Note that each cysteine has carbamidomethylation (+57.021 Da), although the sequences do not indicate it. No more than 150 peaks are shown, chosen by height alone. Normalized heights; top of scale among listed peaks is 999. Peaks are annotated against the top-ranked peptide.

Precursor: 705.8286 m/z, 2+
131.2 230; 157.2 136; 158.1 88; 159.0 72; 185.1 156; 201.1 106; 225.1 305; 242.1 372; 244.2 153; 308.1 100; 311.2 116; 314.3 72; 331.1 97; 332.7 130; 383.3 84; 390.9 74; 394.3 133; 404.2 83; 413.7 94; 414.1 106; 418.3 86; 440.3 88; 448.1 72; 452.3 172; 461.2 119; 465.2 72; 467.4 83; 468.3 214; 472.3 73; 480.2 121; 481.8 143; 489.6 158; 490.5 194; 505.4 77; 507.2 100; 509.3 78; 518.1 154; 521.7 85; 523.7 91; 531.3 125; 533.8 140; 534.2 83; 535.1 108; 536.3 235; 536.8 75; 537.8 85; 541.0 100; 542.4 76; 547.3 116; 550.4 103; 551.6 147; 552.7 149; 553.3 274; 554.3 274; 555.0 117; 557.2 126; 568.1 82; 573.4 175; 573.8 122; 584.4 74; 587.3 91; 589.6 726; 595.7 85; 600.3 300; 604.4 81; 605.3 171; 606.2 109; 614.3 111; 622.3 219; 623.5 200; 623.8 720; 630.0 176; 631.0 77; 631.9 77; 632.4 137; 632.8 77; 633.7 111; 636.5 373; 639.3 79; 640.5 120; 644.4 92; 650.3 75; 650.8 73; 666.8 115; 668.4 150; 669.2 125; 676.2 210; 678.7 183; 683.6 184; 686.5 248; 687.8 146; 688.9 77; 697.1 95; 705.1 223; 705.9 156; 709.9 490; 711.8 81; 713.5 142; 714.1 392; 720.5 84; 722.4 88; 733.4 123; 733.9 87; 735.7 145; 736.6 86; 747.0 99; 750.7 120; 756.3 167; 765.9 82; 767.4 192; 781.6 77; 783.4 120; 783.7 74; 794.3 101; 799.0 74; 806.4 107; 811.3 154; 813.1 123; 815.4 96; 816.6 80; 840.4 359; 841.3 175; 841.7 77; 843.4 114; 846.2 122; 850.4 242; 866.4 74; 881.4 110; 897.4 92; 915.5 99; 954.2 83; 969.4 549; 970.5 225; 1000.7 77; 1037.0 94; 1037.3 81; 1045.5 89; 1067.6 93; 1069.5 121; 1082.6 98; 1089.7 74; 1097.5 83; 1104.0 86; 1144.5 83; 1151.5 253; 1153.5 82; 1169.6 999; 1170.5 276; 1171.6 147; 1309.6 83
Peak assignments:
y3 +NYR	452.3
y5 +DT	668.4
y6 +D	783.4
y7 +G	840.4
y8 +E	969.4
y9 +I	1082.6
y10 +S	1169.6
b2 +LQ	242.1
y1-H2O	157.2
y4-NH3	536.3
y5-H2O	650.3
y10-H2O	1151.5
b2-NH3	225.1
b3-H2O	311.2
b5-NH3	554.3
y4 or b5-H2O	553.3
prec-H2O++	697.1
y7 13C	841.3
y8 13C	970.5
y10 13C	1170.5
Suggested sequence: LQSIEGDDTNYR (99%)
Calculated monoisotopic mass: 1409.6423 Da | Precursor error: +0.3 ppm | Share of listed intensity explained: 23% | Cleavages seen: 7 of 11 | Source protein: DUF790 family protein (Tery_2122, Q113G7) | Protein positions: 53-64 | Taxon: Trichodesmium erythraeum | Observed mass: 1409.643 Da | Stretches of unproven order: L1-Q2, D8-T9, N10-R12

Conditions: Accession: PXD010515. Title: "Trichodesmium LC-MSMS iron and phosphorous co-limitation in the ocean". The analysed material came from Trichodesmium erythraeum IMS101. Recorded for this sample: strain: IMS101. The enzyme used for digestion was trypsin. Instrument of acquisition: Orbitrap Fusion. Low-resolution MS/MS; allow 0.5 m/z on fragment masses.